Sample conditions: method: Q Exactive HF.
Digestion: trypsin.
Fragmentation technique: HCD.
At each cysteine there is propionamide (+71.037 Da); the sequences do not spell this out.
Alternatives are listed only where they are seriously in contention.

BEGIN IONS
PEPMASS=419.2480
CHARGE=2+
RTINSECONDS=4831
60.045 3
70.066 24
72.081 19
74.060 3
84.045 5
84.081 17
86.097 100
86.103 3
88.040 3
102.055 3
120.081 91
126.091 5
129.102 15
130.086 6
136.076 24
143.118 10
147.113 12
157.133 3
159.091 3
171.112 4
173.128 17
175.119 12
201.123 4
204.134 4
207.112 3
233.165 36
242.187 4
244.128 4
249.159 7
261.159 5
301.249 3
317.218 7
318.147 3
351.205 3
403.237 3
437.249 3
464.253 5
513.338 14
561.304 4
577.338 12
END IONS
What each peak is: 147.11: y1 +K, 317.22: y3 +GL, 464.25: y4 +M[Oxidation], 577.34: y5 +L, 261.16: b2 +FL, 129.10: y1-H2O, 130.09: y1-NH3, 242.19: y2-H2O, 513.34: y5-CH4SO, 233.17: a2, 143.12: int. GL-CO, 171.11: int. GL, 318.15: int. LM[Oxidation]G, 84.08: imm. K-NH3, 86.10: imm. L/I, 120.08: imm. F
Candidate peptides: {"FLLM[Oxidation]GLK": "high, 98%"}
PTMs: oxidation on M4 | Matched intensity: 67% | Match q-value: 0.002 | Protein: valine--tRNA ligase (PANT1444_LOCUS8774, A0A7S0HG63) | Residues: 714-720 | Measured neutral mass: 836.481 Da | Order not fixed by the main ion series: F1-L2, G5-L6